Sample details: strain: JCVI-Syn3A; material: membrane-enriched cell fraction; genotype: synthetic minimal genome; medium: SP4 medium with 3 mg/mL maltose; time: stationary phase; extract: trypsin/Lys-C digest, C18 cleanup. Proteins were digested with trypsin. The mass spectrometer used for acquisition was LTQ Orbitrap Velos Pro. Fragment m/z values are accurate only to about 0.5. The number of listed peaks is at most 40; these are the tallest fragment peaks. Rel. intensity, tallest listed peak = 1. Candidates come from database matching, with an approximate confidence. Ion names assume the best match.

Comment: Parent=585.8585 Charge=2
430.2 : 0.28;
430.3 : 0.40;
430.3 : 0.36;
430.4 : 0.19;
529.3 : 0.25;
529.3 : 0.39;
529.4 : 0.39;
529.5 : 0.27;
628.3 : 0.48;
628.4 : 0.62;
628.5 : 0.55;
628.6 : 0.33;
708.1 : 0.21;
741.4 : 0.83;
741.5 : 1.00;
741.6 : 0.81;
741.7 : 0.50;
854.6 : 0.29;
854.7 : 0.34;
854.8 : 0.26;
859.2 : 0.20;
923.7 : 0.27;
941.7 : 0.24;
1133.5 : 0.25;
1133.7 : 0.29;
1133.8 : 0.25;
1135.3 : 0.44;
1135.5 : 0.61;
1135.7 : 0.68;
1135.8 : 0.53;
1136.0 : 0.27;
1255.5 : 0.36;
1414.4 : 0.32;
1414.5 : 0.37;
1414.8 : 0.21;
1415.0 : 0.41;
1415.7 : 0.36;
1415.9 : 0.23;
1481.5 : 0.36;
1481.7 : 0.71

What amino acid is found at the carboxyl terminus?
Lysine, written K.

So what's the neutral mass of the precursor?
1169.702 Da, the result of (m/z minus 1.00728) times 2.

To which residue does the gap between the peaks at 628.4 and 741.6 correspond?
Observed 113.2, residue mass 113.1, matched to leucine or isoleucine (L/I).

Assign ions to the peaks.
y4 (430.4), y5 (529.4), y6 (628.4), y7 (741.6), y8 (854.7), y9 (941.7), b4 (430.2), y9-H2O (923.7)

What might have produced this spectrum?
DNSLLVVGLLK
Match confidence: 0.99
Not ruled out: none found

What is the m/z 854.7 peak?
m/z 854.7 is labelled y8, which refers to the last 8 residues (LLVVGLLK), charge 1+.

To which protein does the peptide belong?
Hypoxanthine phosphoribosyltransferase (TS59_0290, A0AAE2JTG0, Mycoplasma mycoides), residues 40 to 50.

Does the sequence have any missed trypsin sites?
Zero missed sites.